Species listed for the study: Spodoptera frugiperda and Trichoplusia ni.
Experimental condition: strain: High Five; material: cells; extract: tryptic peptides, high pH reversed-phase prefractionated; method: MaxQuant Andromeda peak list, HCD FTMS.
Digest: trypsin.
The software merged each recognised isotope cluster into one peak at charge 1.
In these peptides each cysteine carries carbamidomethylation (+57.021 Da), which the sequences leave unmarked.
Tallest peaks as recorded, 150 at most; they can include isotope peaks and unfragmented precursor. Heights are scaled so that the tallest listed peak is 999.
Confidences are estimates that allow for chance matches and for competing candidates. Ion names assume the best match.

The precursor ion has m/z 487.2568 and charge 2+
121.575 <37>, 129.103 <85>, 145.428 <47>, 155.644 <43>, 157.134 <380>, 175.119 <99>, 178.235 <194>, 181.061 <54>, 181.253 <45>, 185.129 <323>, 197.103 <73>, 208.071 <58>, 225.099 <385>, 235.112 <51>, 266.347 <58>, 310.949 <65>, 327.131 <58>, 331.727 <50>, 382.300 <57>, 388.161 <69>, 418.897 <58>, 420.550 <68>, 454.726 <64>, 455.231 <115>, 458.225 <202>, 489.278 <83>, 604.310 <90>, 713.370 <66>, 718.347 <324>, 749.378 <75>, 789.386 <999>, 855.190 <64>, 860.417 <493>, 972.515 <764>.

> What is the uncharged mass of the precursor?
Subtract 1.00728 from the m/z and multiply the result by 2: 972.499 Da.

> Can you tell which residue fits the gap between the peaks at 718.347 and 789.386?
The gap amounts to 71.039; the matching residue is alanine (A) at residue mass 71.037.

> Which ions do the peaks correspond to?
y(1) 175.119
y(4) 489.278
y(5) 604.310
y(6) 718.347
y(7) 789.386
y(8) 860.417
b(2) 185.129
a(2) 157.134

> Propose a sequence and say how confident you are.
LAANDNSIR, probability 0.99

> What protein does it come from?
receptor protein serine/threonine kinase (LOC113494449, A0A7E5VK53, Trichoplusia ni), residues 568 to 576 (other genes whose proteins hold it: 1).